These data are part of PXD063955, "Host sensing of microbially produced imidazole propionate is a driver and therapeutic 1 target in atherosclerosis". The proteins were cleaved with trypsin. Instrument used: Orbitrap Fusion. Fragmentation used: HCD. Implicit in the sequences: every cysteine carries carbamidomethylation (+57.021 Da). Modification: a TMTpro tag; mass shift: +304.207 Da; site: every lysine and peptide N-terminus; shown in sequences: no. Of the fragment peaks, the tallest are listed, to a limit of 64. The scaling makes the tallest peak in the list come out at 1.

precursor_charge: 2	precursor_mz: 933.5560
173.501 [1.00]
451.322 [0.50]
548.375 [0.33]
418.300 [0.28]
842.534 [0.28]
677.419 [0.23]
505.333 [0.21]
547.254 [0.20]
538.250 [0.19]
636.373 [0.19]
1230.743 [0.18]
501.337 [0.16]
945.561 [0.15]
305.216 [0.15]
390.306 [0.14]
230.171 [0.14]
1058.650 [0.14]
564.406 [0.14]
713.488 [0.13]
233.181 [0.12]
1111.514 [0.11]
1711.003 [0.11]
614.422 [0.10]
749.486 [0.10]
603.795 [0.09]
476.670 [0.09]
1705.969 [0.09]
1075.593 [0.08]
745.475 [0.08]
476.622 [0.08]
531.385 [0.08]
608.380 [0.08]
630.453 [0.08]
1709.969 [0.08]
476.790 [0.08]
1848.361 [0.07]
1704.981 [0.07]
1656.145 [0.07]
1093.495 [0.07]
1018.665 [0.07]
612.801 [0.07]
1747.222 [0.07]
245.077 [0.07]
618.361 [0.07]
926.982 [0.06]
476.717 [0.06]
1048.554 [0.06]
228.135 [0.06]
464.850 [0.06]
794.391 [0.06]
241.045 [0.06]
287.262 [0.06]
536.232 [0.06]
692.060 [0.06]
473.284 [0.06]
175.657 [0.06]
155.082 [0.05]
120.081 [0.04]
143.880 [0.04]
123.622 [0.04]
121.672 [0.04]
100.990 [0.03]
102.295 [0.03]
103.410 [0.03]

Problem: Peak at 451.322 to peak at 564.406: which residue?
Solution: The residue mass of leucine or isoleucine (L/I) is 113.084, which matches the gap of 113.084.

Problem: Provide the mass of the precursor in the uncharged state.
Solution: A neutral mass of 1865.097 Da follows from (m/z − 1.00728) × 2.

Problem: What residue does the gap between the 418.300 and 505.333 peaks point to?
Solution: The distance between the peaks is 87.033, which fits the residue mass of serine (S), 87.032.

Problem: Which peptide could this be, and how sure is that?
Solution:
1. ISMPDLNLNLK | 99%

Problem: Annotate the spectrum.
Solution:
mz,ion
451.322,y1
564.406,y2
1018.665,y6
1230.743,y8
418.300,b1
505.333,b2
636.373,b3
618.361,b3-H2O
390.306,a1
608.380,a3
305.216,intact tag